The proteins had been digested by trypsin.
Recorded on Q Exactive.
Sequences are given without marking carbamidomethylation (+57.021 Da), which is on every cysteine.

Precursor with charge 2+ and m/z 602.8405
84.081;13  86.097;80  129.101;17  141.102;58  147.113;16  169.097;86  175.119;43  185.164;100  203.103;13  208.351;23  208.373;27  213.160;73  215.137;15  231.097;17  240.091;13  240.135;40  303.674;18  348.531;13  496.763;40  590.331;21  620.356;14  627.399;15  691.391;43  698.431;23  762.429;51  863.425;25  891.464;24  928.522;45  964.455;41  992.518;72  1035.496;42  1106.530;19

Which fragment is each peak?
175.12 y1; 620.36 y5; 691.39 y6; 762.43 y7; 891.46 y8; 992.52 y9; 496.76 y9++; 213.16 b2; 698.43 y7-CH4SO; 928.52 y9-CH4SO; 185.16 a2; 203.10 int TE-CO; 215.14 int LT; 231.10 int TE; 84.08 Imm-K-NH3; 86.10 Imm-L/I

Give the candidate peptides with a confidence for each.
1. VLTEAAIM[+15.9949]GKR, very strong

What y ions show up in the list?
y1, y5, y6, y7, y8 and y9.